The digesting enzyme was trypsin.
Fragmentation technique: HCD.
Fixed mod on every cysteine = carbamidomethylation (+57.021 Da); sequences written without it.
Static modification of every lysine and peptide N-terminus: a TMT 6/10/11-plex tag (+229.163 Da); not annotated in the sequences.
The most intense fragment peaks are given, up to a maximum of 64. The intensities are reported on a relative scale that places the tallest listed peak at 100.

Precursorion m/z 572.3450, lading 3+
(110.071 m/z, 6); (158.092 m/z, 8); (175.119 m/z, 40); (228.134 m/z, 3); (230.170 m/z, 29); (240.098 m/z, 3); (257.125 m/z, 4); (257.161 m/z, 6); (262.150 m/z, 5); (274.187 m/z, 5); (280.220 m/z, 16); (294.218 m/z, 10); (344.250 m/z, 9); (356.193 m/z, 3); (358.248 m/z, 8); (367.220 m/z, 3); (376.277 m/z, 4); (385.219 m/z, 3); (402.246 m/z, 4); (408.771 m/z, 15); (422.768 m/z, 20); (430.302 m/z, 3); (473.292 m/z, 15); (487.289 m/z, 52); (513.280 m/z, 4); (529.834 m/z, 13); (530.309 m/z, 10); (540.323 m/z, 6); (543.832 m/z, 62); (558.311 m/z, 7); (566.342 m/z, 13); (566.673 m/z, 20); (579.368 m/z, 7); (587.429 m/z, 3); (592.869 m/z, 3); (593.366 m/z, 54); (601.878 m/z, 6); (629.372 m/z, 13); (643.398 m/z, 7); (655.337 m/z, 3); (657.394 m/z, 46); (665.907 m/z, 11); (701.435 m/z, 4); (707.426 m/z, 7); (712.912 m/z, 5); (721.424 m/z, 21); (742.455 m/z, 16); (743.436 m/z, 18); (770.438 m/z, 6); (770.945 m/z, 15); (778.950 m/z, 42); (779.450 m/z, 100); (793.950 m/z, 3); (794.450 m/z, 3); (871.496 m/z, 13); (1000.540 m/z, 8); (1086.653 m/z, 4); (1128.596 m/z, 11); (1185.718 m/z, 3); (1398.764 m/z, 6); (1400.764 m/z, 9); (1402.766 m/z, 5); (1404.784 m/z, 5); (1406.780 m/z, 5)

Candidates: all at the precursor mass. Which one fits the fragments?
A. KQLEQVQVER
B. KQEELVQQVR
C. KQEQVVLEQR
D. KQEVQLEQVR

Selected: B, KQEELVQQVR.

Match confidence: 0.99
Fragment matches:
m/z 543.832: b5++
m/z 593.366: b6++
m/z 487.289: b4++
m/z 657.394: b7++
m/z 175.119: y1
m/z 230.170: intact tag
m/z 721.424: b8++
m/z 422.768: b3++
m/z 566.673: p-NH3+++
m/z 742.455: y6
m/z 629.372: y5
m/z 871.496: y7
m/z 566.342: p-H2O+++
m/z 1128.596: y9
m/z 530.309: y4
m/z 294.218: b1++
m/z 158.092: y1-NH3
m/z 358.248: b2++
m/z 1000.540: y8
m/z 257.161: y2-NH3
m/z 274.187: y2
m/z 712.912: b8-NH3++
m/z 402.246: y3
m/z 513.280: y4-NH3
m/z 257.125: int QQ
m/z 1086.653: b5
m/z 587.429: b1
m/z 228.134: int VQ
m/z 385.219: y3-NH3
m/z 356.193: int VQQ
m/z 1185.718: b6